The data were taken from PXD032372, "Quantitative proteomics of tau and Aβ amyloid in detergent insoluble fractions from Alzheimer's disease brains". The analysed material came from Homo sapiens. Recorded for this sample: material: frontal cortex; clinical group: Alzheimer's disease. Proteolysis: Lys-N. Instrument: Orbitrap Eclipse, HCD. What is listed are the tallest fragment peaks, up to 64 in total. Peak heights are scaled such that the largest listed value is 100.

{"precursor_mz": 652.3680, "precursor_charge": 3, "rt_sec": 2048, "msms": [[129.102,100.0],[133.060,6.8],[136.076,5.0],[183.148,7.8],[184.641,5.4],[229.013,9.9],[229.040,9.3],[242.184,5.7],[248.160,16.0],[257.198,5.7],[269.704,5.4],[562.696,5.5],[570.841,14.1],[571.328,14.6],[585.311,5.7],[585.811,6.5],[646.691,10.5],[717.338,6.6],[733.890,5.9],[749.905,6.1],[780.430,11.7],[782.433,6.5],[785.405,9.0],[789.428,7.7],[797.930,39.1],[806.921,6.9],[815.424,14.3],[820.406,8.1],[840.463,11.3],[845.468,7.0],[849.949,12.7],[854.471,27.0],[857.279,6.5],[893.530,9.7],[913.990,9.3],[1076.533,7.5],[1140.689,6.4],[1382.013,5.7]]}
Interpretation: KKSLDQDPVVRAQEIKT
Certainty: 0.90
Chemical formula: C84H147N25O28
Calculated mass: 1954.0847 Da
Precursor mass error: -1.3 ppm
Matched intensity: 61%
Cleavages seen: 7 of 16
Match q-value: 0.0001
Protein: Heat shock protein 105 kDa (HSPH1, Q92598)
Position in protein: 771-787
Species: Homo sapiens
Measured neutral mass: 1954.082 Da
Stretches of unproven order: S3-L4, D5-D7, P8-V10, R11-E14, K16-T17
Peak identities:
248.160: y2
845.468: y7
1140.689: y10
570.841: y10²⁺
749.905: y13²⁺
849.949: y15²⁺
913.990: y16²⁺
257.198: b2
129.102: b2²⁺
815.424: b7
797.930: b14²⁺
854.471: b15²⁺
789.428: b14-NH3²⁺
646.691: prec-NH3³⁺
242.184: int IK